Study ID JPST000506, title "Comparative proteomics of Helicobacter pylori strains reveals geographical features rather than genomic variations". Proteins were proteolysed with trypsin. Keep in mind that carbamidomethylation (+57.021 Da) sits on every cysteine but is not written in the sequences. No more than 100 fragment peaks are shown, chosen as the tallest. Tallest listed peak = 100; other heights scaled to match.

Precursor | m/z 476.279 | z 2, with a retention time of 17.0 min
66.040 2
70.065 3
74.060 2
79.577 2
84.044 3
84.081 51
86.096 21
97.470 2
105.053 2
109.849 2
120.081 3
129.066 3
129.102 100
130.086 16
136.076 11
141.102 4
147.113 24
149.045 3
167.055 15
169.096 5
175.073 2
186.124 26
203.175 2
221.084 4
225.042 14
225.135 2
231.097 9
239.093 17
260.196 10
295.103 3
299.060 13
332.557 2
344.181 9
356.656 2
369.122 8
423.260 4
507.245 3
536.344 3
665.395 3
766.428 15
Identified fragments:
  129.102 y1-H2O
  84.081 imm K-NH3
  186.124 b2
  147.113 y1
  86.096 imm L/I
  130.086 y1-NH3
  766.428 y6
  136.076 imm Y
  260.196 y2
  344.181 TEI internal
  169.096 b2-NH3
  423.260 y3
  84.044 imm E-H2O
  536.344 y4
  507.245 TEIY internal
  74.060 imm T
Possible peptides: {"GKTEIYLK": "99%"}
Mods: none
Calculated monoisotopic mass: 950.5437 Da
Source protein: DNA gyrase subunit B (gyrB, P55992)
Residues: 537-544
Taxon: Helicobacter pylori
Neutral mass: 950.543 Da
Residues whose order the peaks leave open: G1-K2, T3-E4